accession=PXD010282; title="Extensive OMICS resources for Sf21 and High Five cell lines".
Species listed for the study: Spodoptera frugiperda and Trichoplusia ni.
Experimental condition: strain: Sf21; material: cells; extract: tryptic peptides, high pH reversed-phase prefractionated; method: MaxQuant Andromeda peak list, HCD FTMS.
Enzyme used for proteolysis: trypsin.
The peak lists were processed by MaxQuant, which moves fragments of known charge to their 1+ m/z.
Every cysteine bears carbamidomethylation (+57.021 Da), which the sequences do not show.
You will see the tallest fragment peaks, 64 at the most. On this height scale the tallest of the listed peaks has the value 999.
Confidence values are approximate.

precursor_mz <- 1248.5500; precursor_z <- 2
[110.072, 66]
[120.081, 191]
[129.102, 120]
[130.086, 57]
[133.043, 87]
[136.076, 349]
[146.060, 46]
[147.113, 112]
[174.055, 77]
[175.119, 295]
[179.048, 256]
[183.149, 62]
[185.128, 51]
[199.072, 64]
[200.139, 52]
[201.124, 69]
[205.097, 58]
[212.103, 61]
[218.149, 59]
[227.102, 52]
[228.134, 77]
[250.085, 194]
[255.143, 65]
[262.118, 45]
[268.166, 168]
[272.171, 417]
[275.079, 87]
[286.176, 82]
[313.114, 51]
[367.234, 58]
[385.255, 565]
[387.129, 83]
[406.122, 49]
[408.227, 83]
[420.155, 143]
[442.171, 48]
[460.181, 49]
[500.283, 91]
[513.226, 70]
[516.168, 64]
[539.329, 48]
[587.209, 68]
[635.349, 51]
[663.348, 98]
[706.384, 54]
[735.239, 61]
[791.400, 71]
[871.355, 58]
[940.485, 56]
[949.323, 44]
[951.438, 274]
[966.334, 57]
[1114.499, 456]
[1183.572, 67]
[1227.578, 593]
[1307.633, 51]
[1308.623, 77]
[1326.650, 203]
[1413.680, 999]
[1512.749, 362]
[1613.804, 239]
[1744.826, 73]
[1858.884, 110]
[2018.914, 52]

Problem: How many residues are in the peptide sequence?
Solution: Number of residues: 21.

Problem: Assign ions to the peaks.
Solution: imm. F 120.081, imm. C(cam) 133.043, imm. Y 136.076, y1 175.119, int(TV) 201.124, b2 205.097, y2-NH3 255.143, b3 262.118, int(VSV-H2O) 268.166, y2 272.171, int(CN) 275.079, int(VSV) 286.176, y3 385.255, int(CNM) 406.122, b5-H2O 460.181, y4 500.283, y5 663.348, b7-NH3 735.239, y6 791.400, y7 951.438, b9-H2O 966.334, y8 1114.499, y9 1227.578, y10 1326.650, y11 1413.680, y12 1512.749, y13 1613.804, y14 1744.826, y15 1858.884, y16 2018.914

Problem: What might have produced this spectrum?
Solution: FGGSECNMTVSVLYCQYDLPR - firm, 99%

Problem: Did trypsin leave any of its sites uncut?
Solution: Zero.

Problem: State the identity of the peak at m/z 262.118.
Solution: m/z 262.118 corresponds to b3, i.e. the first 3 residues (FGG), charge 1+.

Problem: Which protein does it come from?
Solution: U3 small nucleolar RNA-associated protein 25 homolog (LOC118275546, A0A9R0DE05, Spodoptera frugiperda), residues 703 to 723 (shared; other genes: 1).

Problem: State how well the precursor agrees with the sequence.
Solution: That is an error of -2.6 ppm, since the calculated m/z is 1248.5533.